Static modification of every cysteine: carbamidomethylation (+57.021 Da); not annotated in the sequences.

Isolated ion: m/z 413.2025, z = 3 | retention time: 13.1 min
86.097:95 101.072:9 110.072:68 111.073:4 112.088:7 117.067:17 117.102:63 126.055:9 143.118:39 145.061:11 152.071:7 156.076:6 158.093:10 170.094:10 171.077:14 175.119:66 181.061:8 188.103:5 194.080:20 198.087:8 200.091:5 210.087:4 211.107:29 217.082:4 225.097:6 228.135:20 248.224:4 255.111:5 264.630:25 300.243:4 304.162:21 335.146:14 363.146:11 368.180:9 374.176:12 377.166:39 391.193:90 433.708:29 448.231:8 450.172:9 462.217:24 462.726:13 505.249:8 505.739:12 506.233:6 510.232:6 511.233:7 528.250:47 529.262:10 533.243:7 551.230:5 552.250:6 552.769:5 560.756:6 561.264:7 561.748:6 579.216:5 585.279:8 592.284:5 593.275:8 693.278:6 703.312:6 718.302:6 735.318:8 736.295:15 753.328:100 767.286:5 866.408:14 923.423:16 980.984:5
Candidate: VQSGLD(-18.01)AGHSER
How sure: strong
Chemical formula: C50H80N18O19
Calculated mass: 1236.5847 Da
Backbone bonds with an ion: 9 of 11
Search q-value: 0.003
From protein: Alpha-crystallin A chain (Cryaa, P24622)
Position in protein: 169-180
Residues whose order the peaks leave open: V1-Q2, D6-A7
Annotation:
175.119 y1
304.162 y2
391.193 y3
528.250 y4
264.630 y4++
585.279 y5
753.328 y7
377.166 y7++
866.408 y8
433.708 y8++
923.423 y9
462.217 y9++
505.739 y10++
228.135 b2
158.093 y1-NH3
511.233 y4-NH3
735.318 y7-H2O
736.295 y7-NH3
560.756 y11-H2O++
211.107 b2-NH3
117.067 int SG-CO
145.061 int SG
217.082 int SE
225.097 int HS
86.097 imm. L/I
101.072 imm. Q
110.072 imm. H
112.088 imm. R-NH3
111.073 imm. H 13C

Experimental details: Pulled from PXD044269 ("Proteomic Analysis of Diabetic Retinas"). The biological material was derived from Mus musculus. Sample details: strain: C57BL/6J; material: retina; extract: global proteome (no glycan enrichment). Enzyme: trypsin. Recorded with HCD fragmentation (instrument: LTQ Orbitrap Velos).